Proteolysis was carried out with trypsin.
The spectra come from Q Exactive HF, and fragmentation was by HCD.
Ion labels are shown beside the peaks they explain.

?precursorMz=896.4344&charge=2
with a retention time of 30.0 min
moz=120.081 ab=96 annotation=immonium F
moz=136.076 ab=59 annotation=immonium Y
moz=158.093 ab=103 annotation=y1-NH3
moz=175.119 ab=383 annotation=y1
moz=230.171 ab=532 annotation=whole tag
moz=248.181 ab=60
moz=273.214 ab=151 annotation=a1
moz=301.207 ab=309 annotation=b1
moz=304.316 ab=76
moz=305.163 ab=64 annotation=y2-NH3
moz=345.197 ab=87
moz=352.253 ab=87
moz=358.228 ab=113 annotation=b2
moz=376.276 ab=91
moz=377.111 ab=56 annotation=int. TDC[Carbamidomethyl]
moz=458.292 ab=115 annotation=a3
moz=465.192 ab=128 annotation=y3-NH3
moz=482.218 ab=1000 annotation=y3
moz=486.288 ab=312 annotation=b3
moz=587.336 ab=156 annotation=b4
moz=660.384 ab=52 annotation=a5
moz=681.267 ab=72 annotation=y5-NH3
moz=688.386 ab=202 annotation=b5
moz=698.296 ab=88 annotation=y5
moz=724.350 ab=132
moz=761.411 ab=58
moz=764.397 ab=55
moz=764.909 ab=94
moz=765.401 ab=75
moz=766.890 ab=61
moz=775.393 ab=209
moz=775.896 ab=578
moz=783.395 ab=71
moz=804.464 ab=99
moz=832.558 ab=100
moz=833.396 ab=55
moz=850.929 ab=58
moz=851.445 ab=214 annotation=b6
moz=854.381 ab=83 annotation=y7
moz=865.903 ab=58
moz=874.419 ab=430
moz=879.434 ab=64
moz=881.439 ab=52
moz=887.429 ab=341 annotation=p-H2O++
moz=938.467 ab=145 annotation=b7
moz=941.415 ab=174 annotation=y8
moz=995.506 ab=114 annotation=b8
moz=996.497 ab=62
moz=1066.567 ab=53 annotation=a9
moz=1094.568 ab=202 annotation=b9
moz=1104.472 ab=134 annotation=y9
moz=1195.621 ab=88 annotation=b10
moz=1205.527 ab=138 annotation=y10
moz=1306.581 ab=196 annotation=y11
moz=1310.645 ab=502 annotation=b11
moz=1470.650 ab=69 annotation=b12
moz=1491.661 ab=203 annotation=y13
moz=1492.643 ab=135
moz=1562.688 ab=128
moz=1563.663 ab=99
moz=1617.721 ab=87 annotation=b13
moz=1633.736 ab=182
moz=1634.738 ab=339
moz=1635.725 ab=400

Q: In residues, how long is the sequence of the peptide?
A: 14 amino acid residues.

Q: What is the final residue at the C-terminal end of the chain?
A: That is arginine (R).

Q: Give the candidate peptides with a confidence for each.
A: [TMT6plex]-AGQTTYSGVTDC[Carbamidomethyl]FR
Match confidence: 99%
Alternative assignments: none

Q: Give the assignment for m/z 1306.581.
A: At m/z 1306.581: y11, corresponding to the last 11 residues (TTYSGVTDCFR), charge 1+.